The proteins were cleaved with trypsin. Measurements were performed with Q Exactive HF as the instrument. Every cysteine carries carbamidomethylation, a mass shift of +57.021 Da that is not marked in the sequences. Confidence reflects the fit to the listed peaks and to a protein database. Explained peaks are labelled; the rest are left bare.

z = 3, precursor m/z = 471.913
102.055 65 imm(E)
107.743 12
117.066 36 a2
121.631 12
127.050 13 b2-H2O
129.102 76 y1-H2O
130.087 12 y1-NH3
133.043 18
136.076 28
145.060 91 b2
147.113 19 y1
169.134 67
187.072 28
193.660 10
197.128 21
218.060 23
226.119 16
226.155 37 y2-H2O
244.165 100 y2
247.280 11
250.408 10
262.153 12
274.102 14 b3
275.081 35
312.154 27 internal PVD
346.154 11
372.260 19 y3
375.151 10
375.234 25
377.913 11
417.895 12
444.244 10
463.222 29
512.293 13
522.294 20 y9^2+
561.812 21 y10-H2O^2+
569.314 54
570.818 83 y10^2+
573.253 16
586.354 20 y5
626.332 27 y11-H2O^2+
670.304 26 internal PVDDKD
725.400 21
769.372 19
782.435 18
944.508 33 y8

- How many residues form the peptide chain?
  13 amino acid residues.

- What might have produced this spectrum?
  SGEPVDDKDVKPK
Confidence: confident

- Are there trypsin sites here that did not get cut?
  Total missed: 1 (after K8).

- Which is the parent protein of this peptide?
  Fatty acid synthase subunit alpha (ASPBRDRAFT_205359, A0A1L9UUG5), residues 1055 to 1067.

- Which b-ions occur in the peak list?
  b2 and b3.